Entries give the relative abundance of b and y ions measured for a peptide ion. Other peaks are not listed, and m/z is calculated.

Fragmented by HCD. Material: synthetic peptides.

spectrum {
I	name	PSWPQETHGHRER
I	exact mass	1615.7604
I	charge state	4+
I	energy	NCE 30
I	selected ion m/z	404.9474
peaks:
175.1190 14 = y1+;
185.0921 12 = b2+;
264.4722 6 = y6+++;
298.1547 7 = y7+++;
304.1616 2 = y2+;
327.6751 13 = y5++;
371.1714 10 = b3+;
396.2046 22 = y6++;
416.2060 41 = y10+++;
446.7285 42 = y7++;
468.2242 2 = b4+;
511.2498 48 = y8++;
575.2791 32 = y9++;
596.2827 2 = b5+;
623.8054 100 = y10++;
654.3430 4 = y5+
}

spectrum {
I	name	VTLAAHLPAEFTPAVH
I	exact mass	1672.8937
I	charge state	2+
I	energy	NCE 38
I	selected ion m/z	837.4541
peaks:
156.0768 100 = y1+;
201.1234 8 = b2+;
255.1452 22 = y2+;
314.2074 4 = b3+;
326.1823 4 = y3+;
385.2445 7 = b4+;
423.2350 38 = y4+;
456.2816 7 = b5+;
524.2827 3 = y5+;
593.3406 32 = b6+;
671.3511 1 = y6+;
706.4246 23 = b7+;
800.3937 2 = y7+;
874.5145 1 = b9+;
968.4836 10 = y9+;
1003.5571 5 = b10+;
1150.6255 2 = b11+;
1251.6732 2 = b12+
}

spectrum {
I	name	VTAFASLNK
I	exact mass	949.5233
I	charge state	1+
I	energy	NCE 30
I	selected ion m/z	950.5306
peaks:
147.1128 12 = y1+;
201.1234 15 = b2+;
261.1557 56 = y2+;
272.1605 21 = b3+;
374.2398 27 = y3+;
419.2289 29 = b4+;
461.2718 100 = y4+;
490.2660 21 = b5+;
532.3090 35 = y5+;
679.3774 52 = y6+;
750.4145 31 = y7+
}

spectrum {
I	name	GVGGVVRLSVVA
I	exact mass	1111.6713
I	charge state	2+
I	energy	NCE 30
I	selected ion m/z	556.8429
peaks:
157.0972 30 = b2+;
189.1234 49 = y2+;
214.1186 6 = b3+;
271.1401 12 = b4+;
288.1918 3 = y3+;
370.2085 8 = b5+;
413.2507 10 = b9++;
462.7849 6 = b10++;
625.3780 4 = b7+;
644.4090 8 = y6+;
738.4621 4 = b8+;
743.4774 29 = y7+;
825.4941 25 = b9+;
842.5458 5 = y8+;
899.5673 9 = y9+;
924.5625 100 = b10+;
956.5887 69 = y10+;
1023.6309 5 = b11+
}

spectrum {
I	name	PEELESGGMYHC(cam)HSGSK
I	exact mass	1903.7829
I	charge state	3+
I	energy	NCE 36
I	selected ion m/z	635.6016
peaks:
147.1128 34 = y1+;
227.1026 100 = b2+;
234.1448 11 = y2+;
291.1663 27 = y3+;
356.1452 64 = b3+;
378.1983 46 = y4+;
406.6770 14 = y7++;
469.2293 8 = b4+;
515.2573 35 = y5+;
610.7504 26 = y11++;
654.2664 55 = y12++;
675.2879 71 = y6+;
718.7877 31 = y13++;
775.3298 13 = y14++;
812.3468 59 = y7+;
839.8511 7 = y15++;
975.4101 41 = y8+;
1163.4720 11 = y10+;
1220.4935 12 = y11+;
1307.5255 34 = y12+
}

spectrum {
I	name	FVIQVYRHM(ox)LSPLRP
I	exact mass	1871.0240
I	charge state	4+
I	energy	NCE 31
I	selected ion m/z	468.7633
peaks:
116.0706 3 = y1+;
241.6579 10 = y4++;
247.1441 26 = b2+;
272.1717 3 = y2+;
285.1739 2 = y5++;
385.2558 9 = y3+;
397.5428 1 = b9+++;
453.7634 1 = b7++;
462.2555 3 = y11+++;
482.3085 86 = y4+;
483.7631 3 = y8++;
488.2867 2 = b4+;
504.9417 8 = y12+++;
522.2929 9 = b8++;
542.6364 15 = y13+++;
561.8137 10 = y9++;
569.3406 32 = y5+;
575.6591 2 = y14+++;
595.8106 4 = b9++;
643.3453 46 = y10++;
652.3526 3 = b10++;
682.4246 13 = y6+;
692.8795 100 = y11++;
756.9088 76 = y12++;
813.4509 5 = y13++;
906.5196 1 = b7+;
966.5189 2 = y8+
}

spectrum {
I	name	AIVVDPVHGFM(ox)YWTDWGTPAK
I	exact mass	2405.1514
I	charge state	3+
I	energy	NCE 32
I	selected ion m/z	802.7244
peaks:
147.1128 16 = y1+;
185.1284 100 = b2+;
218.1499 3 = y2+;
284.1969 36 = b3+;
315.2027 62 = y3+;
416.2504 7 = y4+;
473.2718 11 = y5+;
659.3511 28 = y6+;
774.3781 12 = y7+;
856.8799 26 = y14++;
875.4258 26 = y8+;
954.9406 31 = y16++;
1012.4540 18 = y17++;
1061.5051 6 = y9+;
1061.9882 16 = y18++;
1111.5225 19 = y19++;
1224.5684 11 = y10+;
1345.6609 4 = b12+;
1371.6038 4 = y11+;
1575.6937 12 = y13+
}

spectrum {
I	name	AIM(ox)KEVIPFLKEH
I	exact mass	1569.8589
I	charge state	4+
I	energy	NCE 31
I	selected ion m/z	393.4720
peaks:
156.0768 54 = y1+;
185.1284 9 = b2+;
263.6528 2 = y4++;
285.1194 16 = y2+;
295.1727 13 = y7+++;
332.1638 3 = b3+;
337.1870 2 = y5++;
385.7134 100 = y6++;
413.2143 25 = y3+;
413.9081 2 = y10+++;
442.2554 5 = y7++;
460.2588 2 = b4+;
462.9199 5 = y11+++;
526.2984 37 = y4+;
556.3110 2 = y9++;
620.3585 4 = y10++;
673.3668 30 = y5+;
688.3698 7 = b6+;
770.4196 52 = y6+;
801.4539 1 = b7+;
883.5036 2 = y7+
}